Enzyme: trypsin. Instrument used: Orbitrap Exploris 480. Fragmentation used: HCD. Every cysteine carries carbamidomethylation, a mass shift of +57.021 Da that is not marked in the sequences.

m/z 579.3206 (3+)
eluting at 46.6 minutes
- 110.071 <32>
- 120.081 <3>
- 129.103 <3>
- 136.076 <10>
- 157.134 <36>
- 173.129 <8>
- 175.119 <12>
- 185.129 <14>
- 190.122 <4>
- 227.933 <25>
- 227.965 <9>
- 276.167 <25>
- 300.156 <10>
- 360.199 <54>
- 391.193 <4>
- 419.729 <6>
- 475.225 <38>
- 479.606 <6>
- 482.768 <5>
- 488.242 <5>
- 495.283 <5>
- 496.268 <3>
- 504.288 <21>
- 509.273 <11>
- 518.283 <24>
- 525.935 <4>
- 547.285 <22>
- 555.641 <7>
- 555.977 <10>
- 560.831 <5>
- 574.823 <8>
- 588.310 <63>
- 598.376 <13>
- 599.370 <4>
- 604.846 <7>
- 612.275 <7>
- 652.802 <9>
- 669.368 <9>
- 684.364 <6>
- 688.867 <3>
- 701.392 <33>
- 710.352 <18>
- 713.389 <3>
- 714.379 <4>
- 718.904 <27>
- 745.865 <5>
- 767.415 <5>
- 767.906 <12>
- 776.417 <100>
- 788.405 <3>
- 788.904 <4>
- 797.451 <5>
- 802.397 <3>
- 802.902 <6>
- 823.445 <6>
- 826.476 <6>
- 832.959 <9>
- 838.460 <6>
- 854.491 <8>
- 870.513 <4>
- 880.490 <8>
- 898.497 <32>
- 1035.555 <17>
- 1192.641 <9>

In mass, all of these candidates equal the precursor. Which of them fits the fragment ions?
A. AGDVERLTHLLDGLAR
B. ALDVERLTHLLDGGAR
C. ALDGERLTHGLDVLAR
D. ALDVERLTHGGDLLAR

B (ALDVERLTHLLDGGAR). Ion types: b and y; matched: 2 for A, 20 for B, 7 for C and 16 for D.

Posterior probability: 0.99
What each peak is:
175.12: y1
360.20: y4
475.23: y5
588.31: y6
701.39: y7
838.46: y8
419.73: y8++
604.85: y11++
669.37: y12++
718.90: y13++
479.61: y13+++
776.42: y14++
832.96: y15++
555.64: y15+++
185.13: b2
300.16: b3
684.36: b6
797.45: b7
898.50: b8
1035.56: b9
518.28: b9++
574.82: b10++
767.42: y14-H2O++
767.91: y14-NH3++
880.49: b8-H2O
509.27: b9-H2O++
157.13: a2
110.07: imm. H
555.98: y15+++ iso1